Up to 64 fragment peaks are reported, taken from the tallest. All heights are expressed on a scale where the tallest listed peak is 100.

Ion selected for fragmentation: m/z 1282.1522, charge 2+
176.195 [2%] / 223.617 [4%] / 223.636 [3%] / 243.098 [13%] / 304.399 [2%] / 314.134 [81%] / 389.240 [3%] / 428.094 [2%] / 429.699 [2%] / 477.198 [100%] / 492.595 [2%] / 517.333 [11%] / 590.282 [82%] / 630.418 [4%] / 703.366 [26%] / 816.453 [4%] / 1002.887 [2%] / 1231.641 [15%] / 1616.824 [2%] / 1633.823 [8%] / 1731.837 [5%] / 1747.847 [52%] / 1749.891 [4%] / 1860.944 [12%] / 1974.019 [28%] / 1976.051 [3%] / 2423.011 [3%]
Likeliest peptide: (+42.01)-AEAYILINC(+57.02)ELGSEDNVIKELK
Confidence: very strong, 99%
Modifications: acetylation on the N-terminus and carbamidomethylation on C9
Molecular formula: C112H183N27O39S
Theoretical neutral mass: 2562.2887 Da
Matched intensity: 89%
Bonds covered: 10 of 21
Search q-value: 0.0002
Annotation:
- y3, 389.24
- y4, 517.33
- y5, 630.42
- y14, 1633.82
- y15, 1747.85
- y16, 1860.94
- y17, 1974.02
- b2, 243.10
- b3, 314.13
- b4, 477.20
- b5, 590.28
- b6, 703.37
- b7, 816.45

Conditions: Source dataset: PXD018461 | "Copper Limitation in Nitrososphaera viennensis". Origin (species): Nitrososphaera viennensis EN76. Sample conditions: strain: EN76; material: cells; treatment: copper limitation (TETA chelator); time: 13 days; extract: TRIzol protein extract. Digest: trypsin. The spectra were recorded on Q Exactive Plus. Fragment peaks have been charge-reduced to 1+ wherever their charge could be determined.